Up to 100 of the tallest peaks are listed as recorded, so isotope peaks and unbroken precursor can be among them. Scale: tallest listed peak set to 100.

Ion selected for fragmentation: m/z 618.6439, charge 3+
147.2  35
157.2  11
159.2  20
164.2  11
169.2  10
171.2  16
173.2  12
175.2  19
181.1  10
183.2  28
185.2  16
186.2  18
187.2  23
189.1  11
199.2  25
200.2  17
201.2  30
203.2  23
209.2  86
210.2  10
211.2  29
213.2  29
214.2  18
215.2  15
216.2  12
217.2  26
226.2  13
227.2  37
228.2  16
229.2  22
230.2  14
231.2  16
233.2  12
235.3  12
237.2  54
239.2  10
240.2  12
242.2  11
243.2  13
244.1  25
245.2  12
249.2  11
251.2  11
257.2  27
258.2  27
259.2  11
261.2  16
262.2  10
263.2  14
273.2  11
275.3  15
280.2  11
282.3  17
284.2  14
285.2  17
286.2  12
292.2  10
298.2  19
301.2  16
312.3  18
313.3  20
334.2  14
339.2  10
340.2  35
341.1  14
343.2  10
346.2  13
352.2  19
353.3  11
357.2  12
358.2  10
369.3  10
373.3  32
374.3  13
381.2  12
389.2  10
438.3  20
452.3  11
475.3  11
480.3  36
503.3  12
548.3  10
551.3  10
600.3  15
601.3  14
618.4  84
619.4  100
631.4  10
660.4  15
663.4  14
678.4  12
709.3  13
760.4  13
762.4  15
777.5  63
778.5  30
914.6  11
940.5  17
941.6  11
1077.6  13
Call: HVDQPTVYHPELYQK [firm]
Chemical formula: C85H124N22O25 | Calculated monoisotopic mass: 1852.9108 Da | Precursor error: -0.5 ppm | Cleavages seen: 9 of 14 | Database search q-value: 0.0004 | From protein: Hexamerin 70b (Hex70b, Q6J4Q1) | Location: 44-58 | Specificity: one end was not made by the enzyme | Order not fixed by the main ion series: H1-V2, P5-T6, V7-Y8, H9-E11
Peak labels:
- 147.2: y1+
- 209.2: a2+
- 237.2: b2+
- 257.2: y2-H2O+
- 258.2: y2-NH3+
- 275.3: y2+
- 334.2: b3-H2O+
- 352.2: b3+
- 389.2: b7++ or y6++
- 438.3: y3+
- 480.3: b4+
- 551.3: y4+
- 663.4: y5-NH3+
- 678.4: b6+
- 760.4: y6-NH3+ or b7-NH3+
- 777.5: y6+ or b7+
- 914.6: y7+
- 940.5: b8+
- 941.6: b8+ M+1
- 1077.6: y8+ or b9+

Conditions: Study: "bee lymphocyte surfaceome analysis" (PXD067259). The sample was obtained from Apis mellifera. Sample details: material: hemocytes; extract: cell-surface tryptic shaving peptides. The peptides result from digestion with trypsin. Measured on Orbitrap Exploris 240 (HCD). Fragments were measured at unit resolution, so match them within 0.5 m/z.